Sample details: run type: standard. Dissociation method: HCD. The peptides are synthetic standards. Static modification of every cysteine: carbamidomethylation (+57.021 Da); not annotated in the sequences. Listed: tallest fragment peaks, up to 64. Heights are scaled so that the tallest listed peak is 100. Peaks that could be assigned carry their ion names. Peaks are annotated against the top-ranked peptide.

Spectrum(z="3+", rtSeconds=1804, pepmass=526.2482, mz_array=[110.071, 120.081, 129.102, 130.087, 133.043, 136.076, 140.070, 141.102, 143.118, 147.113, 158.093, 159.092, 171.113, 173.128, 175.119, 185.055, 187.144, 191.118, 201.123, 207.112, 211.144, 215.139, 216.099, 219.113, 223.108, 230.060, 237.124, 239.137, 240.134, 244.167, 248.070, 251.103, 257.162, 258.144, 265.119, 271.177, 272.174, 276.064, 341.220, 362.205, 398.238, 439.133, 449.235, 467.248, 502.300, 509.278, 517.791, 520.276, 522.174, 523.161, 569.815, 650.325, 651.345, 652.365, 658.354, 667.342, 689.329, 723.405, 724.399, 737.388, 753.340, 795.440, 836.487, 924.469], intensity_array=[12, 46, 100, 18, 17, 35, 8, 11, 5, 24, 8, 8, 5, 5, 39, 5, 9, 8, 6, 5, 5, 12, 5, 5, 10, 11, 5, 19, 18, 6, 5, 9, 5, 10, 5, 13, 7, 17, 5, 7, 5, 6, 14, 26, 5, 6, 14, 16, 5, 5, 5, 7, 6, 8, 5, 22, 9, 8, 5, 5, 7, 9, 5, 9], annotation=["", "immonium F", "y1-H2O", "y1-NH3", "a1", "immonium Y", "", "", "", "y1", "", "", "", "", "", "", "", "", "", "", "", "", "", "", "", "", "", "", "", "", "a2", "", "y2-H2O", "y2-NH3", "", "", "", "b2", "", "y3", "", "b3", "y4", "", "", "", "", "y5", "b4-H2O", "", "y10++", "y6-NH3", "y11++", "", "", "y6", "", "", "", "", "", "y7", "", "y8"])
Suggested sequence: CDYTLEKFASSQK (prob. 99%)
Precursor mass error: -0.7 ppm
Share of listed intensity explained: 50%
Observed mass: 1575.723 Da